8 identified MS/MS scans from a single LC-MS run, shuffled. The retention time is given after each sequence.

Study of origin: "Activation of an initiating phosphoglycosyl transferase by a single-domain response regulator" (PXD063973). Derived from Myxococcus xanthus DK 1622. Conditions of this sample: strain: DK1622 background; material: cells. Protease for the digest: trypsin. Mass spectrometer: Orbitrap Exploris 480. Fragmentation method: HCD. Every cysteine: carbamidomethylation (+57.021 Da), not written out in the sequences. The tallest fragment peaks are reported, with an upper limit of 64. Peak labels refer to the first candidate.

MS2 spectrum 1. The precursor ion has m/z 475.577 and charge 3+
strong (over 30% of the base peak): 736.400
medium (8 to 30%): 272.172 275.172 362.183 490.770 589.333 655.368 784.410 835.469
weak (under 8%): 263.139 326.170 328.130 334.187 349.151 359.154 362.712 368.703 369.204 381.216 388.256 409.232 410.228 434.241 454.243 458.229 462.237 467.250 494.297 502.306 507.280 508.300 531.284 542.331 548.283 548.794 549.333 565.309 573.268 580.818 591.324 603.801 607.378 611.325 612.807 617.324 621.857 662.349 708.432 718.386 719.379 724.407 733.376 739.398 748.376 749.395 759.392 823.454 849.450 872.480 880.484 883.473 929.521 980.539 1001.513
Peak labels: y2 (272.17); int. PVE (326.17); int. VHP (334.19); y3 (409.23); y8 2+ (490.77); y4 (508.30); y9 2+ (548.28); y10-H2O 2+ (603.80); y10 2+ (612.81); y5 (655.37); y6 (784.41); y7 (883.47); y8 (980.54)
Best match: TVEDPVEFVHPR
Conf.: 99%
Alternatives: -
RT: 22.0 min

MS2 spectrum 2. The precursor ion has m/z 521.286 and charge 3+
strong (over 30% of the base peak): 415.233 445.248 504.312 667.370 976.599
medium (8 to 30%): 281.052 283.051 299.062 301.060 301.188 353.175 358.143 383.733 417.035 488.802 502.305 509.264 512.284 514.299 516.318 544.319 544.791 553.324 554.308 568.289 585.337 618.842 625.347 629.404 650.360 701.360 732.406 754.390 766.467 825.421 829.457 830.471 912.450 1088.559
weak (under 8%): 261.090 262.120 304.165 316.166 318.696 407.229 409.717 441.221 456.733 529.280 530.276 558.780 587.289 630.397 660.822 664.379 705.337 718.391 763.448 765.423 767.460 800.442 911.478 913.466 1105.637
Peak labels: int. PME (358.14); y7 2+ (383.73); y12 3+ (445.25); y9 2+ (488.80); y5 (516.32); y10-H2O 2+ (544.32); y10 2+ (553.32); y11 2+ (618.84); y6 (629.40); y12 2+ (667.37); int. PMEPIH (705.34); y7 (766.47); y9 (976.60); y10 (1105.64)
Best match: LDPMEPIHLAQAVK
Conf.: 99%
Alternatives: -
RT: 27.3 min

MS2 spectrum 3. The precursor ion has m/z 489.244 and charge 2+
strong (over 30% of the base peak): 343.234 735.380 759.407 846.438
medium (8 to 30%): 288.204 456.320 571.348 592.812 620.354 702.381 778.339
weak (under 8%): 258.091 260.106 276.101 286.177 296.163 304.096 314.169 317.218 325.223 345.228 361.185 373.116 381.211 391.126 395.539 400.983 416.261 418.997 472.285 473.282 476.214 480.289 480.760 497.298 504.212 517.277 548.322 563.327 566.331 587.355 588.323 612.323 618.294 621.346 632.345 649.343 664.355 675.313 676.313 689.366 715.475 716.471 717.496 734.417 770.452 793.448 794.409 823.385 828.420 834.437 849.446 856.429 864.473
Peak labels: b3-H2O (258.09); b3 (276.10); y5 2+ (286.18); int. GMD (304.10); y3-H2O (325.22); y3 (343.23); int. SGMD (391.13); y4 (456.32); y5 (571.35); y6 (702.38); y7 (759.41); y8-H2O (828.42); y8 (846.44)
Best match: MSGMDLPVK
Conf.: 99%
Alternatives: -
RT: 21.7 min

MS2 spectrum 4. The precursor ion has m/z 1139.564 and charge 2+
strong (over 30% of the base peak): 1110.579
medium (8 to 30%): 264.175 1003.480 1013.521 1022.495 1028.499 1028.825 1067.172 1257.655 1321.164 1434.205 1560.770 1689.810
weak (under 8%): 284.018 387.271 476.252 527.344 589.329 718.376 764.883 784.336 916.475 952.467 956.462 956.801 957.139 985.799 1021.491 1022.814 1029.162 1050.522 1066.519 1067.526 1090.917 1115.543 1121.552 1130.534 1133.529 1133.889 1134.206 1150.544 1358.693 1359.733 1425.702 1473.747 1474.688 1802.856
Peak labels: y3 (387.27); b4 (476.25); b5 (589.33); b6 (718.38); y8 (916.48); b9-H2O (1003.48); y9 (1013.52); b9 (1021.49); y10 (1110.58); b10-H2O (1150.54); y11 (1257.66); y12 (1358.69); y13 (1473.75); y14 (1560.77); y15 (1689.81); y16 (1802.86)
Best match: FVTQLESDTFPPGLDEDVIR
Conf.: 99%
Alternatives: -
RT: 33.7 min

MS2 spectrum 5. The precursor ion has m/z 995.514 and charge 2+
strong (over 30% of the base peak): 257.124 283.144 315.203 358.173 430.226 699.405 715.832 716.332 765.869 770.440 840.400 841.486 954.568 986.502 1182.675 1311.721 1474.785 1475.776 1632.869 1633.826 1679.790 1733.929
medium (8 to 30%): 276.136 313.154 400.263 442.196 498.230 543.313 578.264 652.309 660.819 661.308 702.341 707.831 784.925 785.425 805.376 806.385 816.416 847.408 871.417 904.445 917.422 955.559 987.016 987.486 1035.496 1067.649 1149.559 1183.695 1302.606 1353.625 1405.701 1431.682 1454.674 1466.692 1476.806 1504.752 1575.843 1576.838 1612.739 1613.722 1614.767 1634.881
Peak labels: b3 (257.12); y3 (315.20); b4 (358.17); y4 (430.23); b6-H2O (498.23); y5 (543.31); y7 (699.41); y8 (770.44); y9 (841.49); y10 (954.57); p-H2O 2+ (986.50); p-NH3 2+ (987.02); y11 (1067.65); b11 (1149.56); y12 (1182.68); y13 (1311.72); y14 (1474.79); y14 isotope (1475.78); y15 (1575.84); y15 isotope (1576.84); y16 (1632.87); y17 (1733.93)
Best match: NAATGTYEDLLAAGVIDPAK
Conf.: 99%
Alternatives: -
RT: 32.5 min

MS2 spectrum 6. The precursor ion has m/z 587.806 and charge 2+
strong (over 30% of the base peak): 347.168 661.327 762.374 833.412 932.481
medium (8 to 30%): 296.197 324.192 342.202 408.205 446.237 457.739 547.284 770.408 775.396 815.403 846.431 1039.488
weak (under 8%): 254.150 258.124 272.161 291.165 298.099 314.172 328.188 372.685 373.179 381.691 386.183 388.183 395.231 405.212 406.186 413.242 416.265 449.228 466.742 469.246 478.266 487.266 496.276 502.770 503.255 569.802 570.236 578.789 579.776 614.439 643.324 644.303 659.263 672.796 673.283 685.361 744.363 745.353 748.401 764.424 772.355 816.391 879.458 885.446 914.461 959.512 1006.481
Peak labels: int. VAT-H2O (254.15); int. VAT (272.16); b3-H2O (324.19); b3 (342.20); y3 (347.17); y7-H2O 2+ (372.69); y7-NH3 2+ (373.18); y7 2+ (381.69); int. ATNT (388.18); b4-H2O (395.23); y8-H2O 2+ (408.21); b4 (413.24); y4 (446.24); y9-H2O 2+ (457.74); y9 2+ (466.74); b5-H2O (496.28); y5 (547.28); y6-NH3 (644.30); y6 (661.33); y7-H2O (744.36); y7-NH3 (745.35); y7 (762.37); y8-H2O (815.40); y8-NH3 (816.39); y8 (833.41); y9-H2O (914.46); y9 (932.48)
Best match: ELVATNTVN[+0.9840]GR
Conf.: 95%
Alternatives: -
RT: 14.4 min

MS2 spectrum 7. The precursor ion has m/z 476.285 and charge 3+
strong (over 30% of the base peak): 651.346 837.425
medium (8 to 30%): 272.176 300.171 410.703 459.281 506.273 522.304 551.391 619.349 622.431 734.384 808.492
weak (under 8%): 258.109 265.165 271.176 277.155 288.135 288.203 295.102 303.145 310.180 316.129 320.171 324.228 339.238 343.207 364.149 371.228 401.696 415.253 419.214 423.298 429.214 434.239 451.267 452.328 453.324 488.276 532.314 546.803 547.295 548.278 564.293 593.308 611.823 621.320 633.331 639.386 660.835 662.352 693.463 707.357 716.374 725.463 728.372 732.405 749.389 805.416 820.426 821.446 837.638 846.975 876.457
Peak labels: int. AAD (258.11); y5 2+ (310.18); int. PLL (324.23); b3 (339.24); y3 (343.21); int. PLLV (423.30); b4 (452.33); y4 (506.27); int. DIYR (548.28); b5 (551.39); y5 (619.35); b6 (622.43); b7 (693.46); y6-H2O (716.37); y6 (734.38); y7 (805.42); b8 (808.49); y8 (876.46)
Best match: KPLLVAADIYRPA
Conf.: 99%
Alternatives: -
RT: 24.5 min

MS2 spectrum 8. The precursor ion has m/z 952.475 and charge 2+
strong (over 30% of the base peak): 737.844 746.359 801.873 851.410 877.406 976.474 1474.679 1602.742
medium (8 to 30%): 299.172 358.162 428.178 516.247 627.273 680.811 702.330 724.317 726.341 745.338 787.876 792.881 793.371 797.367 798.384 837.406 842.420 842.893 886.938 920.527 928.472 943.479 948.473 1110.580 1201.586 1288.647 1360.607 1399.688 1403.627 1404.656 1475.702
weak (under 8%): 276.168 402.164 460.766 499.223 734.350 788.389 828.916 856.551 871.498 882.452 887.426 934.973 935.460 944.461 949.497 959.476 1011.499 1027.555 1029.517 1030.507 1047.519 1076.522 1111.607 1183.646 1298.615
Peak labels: int. AQV (299.17); b3 (358.16); int. QSDA (402.16); int. PQSD (428.18); int. PQSDAQ (627.27); b12 2+ (702.33); b13 2+ (737.84); b14 2+ (801.87); b15-NH3 2+ (842.89); b15 2+ (851.41); b7 (877.41); b16 2+ (886.94); y16-NH3 2+ (887.43); y9 (928.47); p-H2O 2+ (943.48); a8 (948.47); b8 (976.47); y10 (1027.56); y11 (1183.65); b10 (1201.59); b13 (1474.68); b14 (1602.74)
Best match: LEDSEFRVPQSDAQVAL
Conf.: 99%
Alternatives: -
RT: 28.0 min